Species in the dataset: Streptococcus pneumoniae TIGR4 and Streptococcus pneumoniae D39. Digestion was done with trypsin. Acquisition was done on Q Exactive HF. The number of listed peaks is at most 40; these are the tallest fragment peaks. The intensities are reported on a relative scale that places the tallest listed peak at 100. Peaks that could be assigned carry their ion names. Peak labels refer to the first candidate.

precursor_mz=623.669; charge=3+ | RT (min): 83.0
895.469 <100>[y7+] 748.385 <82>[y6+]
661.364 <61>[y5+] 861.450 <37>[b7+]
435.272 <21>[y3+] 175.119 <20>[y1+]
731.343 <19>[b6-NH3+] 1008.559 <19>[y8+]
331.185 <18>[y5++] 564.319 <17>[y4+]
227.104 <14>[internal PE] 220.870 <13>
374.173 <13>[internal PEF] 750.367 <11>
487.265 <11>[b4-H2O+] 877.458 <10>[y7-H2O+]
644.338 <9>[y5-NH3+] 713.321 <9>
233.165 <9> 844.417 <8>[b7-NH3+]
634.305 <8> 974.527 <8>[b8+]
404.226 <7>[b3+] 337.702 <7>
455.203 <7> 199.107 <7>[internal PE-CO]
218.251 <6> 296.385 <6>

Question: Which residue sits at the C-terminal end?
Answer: The residue is arginine (R).

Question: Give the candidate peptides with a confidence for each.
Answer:
- KFQTENILFSPEFLR (prob. 99%)

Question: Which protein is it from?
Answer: UDP-glucose 6-dehydrogenase (cps2K, Q9ZIH8, Streptococcus pneumoniae), residues 130 to 144.